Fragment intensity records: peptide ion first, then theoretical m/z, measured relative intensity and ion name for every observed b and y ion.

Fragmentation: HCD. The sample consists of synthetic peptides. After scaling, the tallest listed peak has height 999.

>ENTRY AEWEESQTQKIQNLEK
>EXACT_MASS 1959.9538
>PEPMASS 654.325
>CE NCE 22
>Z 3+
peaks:
201.087 : 438 b2
276.155 : 13 y2
372.716 : 2 y6^2
387.166 : 79 b3
389.239 : 5 y3
436.764 : 16 y7^2
500.793 : 11 y8^2
503.282 : 12 y4
516.209 : 52 b4
551.317 : 36 y9^2
609.275 : 6 b10^2
615.346 : 33 y10^2
631.341 : 36 y5
658.862 : 187 y11^2
665.817 : 4 b11^2
723.383 : 345 y12^2
729.847 : 2 b12^2
732.284 : 3 b6
744.425 : 18 y6
787.905 : 456 y13^2
860.342 : 5 b7
880.944 : 999 y14^2
907.931 : 4 b15^2
945.466 : 21 y15^2
961.390 : 2 b8
1000.579 : 3 y8
1089.448 : 3 b9
$$$$

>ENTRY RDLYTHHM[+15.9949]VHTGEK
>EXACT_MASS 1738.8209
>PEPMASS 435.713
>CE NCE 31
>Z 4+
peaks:
147.113 : 417 y1
217.616 : 47 y4^2
272.135 : 376 b2
273.134 : 52 y7^3
276.155 : 48 y2
286.145 : 159 y5^2
318.820 : 51 y8^3
333.177 : 257 y3
335.680 : 33 y6^2
357.499 : 31 b8^3
364.507 : 165 y9^3
385.219 : 584 b3
393.698 : 115 b6^2
398.189 : 46 y10^3
409.197 : 96 y7^2
434.225 : 638 y4
436.208 : 999 b10^3
452.544 : 31 y11^3
462.228 : 449 b7^2
469.891 : 94 b11^3
477.727 : 552 y8^2
488.898 : 147 b12^3
531.912 : 305 b13^3
535.745 : 417 b8^2
546.256 : 214 y9^2
548.283 : 596 b4
571.283 : 332 y5
585.280 : 265 b9^2
596.780 : 77 y10^2
649.330 : 659 b5
653.809 : 108 b10^2
670.352 : 112 y6
678.312 : 54 y11^2
786.389 : 430 b6
817.387 : 63 y7
954.446 : 44 y8
$$$$

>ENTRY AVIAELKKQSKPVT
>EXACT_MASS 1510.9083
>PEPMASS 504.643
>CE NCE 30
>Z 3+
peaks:
120.066 : 203 y1
171.113 : 274 b2
284.197 : 54 b3
316.187 : 136 y3
444.282 : 23 y4
458.285 : 22 y8^2
514.827 : 101 y9^2
531.314 : 22 y5
579.348 : 155 y10^2
614.867 : 720 y11^2
671.409 : 999 y12^2
720.943 : 34 y13^2
787.467 : 61 y7
$$$$

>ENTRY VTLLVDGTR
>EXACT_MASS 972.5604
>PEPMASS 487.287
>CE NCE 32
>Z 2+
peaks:
175.119 : 82 y1
201.123 : 355 b2
274.145 : 7 y5^2
276.167 : 10 y2
314.207 : 75 b3
330.687 : 16 y6^2
333.188 : 737 y3
387.229 : 11 y7^2
427.292 : 49 b4
448.215 : 396 y4
526.360 : 3 b5
547.283 : 999 y5
660.367 : 899 y6
773.452 : 829 y7
874.499 : 261 y8
$$$$

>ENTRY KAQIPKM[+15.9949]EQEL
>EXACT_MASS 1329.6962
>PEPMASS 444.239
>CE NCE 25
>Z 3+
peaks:
132.102 : 683 y1
200.139 : 36 b2
261.145 : 66 y2
328.198 : 283 b3
333.719 : 9 b6^2
407.236 : 18 b7^2
441.282 : 999 b4
445.718 : 27 y7^2
471.758 : 196 b8^2
535.787 : 451 b9^2
538.335 : 39 b5
566.289 : 13 y9^2
600.308 : 882 b10^2
666.430 : 25 b6
793.376 : 11 y6
890.429 : 22 y7
$$$$

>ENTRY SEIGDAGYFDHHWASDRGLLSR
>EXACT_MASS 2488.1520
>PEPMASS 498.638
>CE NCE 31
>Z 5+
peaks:
175.119 : 186 y1
217.082 : 644 b2
262.151 : 56 y2
330.166 : 43 b3
351.224 : 144 y6^2
375.235 : 37 y3
387.187 : 36 b4
433.230 : 189 y11^3
452.254 : 119 y8^2
478.916 : 429 y12^3
487.773 : 241 y9^2
502.214 : 65 b5
517.259 : 258 y13^3
566.282 : 966 y14^3
580.812 : 500 y10^2
620.636 : 539 y15^3
639.643 : 999 y16^3
649.342 : 650 y11^2
663.322 : 694 y17^3
701.665 : 178 y18^3
717.871 : 252 y12^2
720.672 : 707 y19^3
775.385 : 225 y13^2
848.919 : 202 y14^2
930.450 : 48 y15^2
958.961 : 43 y16^2
$$$$

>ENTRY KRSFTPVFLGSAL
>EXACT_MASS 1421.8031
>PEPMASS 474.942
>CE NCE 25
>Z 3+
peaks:
132.102 : 999 y1
203.139 : 159 y2
408.740 : 50 b7^2
482.274 : 156 b8^2
519.304 : 26 b4
538.816 : 129 b9^2
567.327 : 143 b10^2
610.843 : 414 b11^2
646.362 : 581 b12^2
647.861 : 170 y12^2
816.473 : 32 b7
$$$$

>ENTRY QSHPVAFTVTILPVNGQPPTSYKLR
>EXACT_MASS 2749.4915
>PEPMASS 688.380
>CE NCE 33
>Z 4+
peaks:
175.119 : 76 y1
216.098 : 24 b2
288.203 : 35 y2
353.157 : 65 b3
384.195 : 22 b7^2
416.298 : 30 y3
432.751 : 24 y7^2
434.719 : 86 b8^2
481.277 : 350 y8^2
484.253 : 46 b9^2
486.268 : 141 y13^3
523.963 : 29 y14^3
534.777 : 99 b10^2
549.278 : 47 b5
573.817 : 23 y10^2
579.361 : 17 y4
591.319 : 25 b11^2
620.315 : 61 b6
630.838 : 91 y11^2
666.393 : 35 y5
680.373 : 65 y12^2
728.899 : 698 y13^2
767.383 : 126 b7
785.441 : 160 y14^2
864.494 : 142 y7
868.431 : 151 b8
892.507 : 38 y16^2
961.547 : 999 y8
967.500 : 74 b9
1068.547 : 102 b10
1089.605 : 33 y9
1146.627 : 93 y10
1181.631 : 24 b11
1260.670 : 110 y11
1294.715 : 20 b12
1456.791 : 26 y13
$$$$

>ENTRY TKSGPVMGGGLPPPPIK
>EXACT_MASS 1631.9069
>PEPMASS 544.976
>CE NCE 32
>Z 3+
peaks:
147.113 : 61 y1
227.655 : 5 y4^2
230.150 : 32 b2
260.197 : 11 y2
276.181 : 49 y5^2
285.666 : 3 b6^2
317.182 : 3 b3
324.708 : 480 y6^2
357.250 : 57 y3
374.203 : 11 b4
379.697 : 6 b8^2
381.250 : 4 y7^2
408.208 : 10 b9^2
436.718 : 5 b10^2
454.302 : 349 y4
471.256 : 17 b5
493.260 : 13 b11^2
551.355 : 349 y5
570.325 : 84 b6
648.408 : 999 y6
701.365 : 38 b7
758.387 : 13 b8
761.492 : 12 y7
815.408 : 11 b9
818.513 : 13 y8
872.429 : 239 b10
875.535 : 23 y9
932.556 : 73 y10
985.514 : 85 b11
1063.597 : 5 y11
$$$$

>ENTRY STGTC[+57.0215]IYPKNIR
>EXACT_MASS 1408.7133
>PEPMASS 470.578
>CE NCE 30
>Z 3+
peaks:
175.119 : 156 y1
189.087 : 260 b2
288.203 : 18 y2
314.200 : 133 y5^2
395.732 : 130 y6^2
402.246 : 79 y3
452.274 : 64 y7^2
530.341 : 75 y4
532.289 : 334 y8^2
582.813 : 256 y9^2
611.324 : 906 y10^2
627.394 : 999 y5
661.848 : 110 y11^2
790.457 : 637 y6
903.541 : 223 y7
1063.572 : 55 y8
$$$$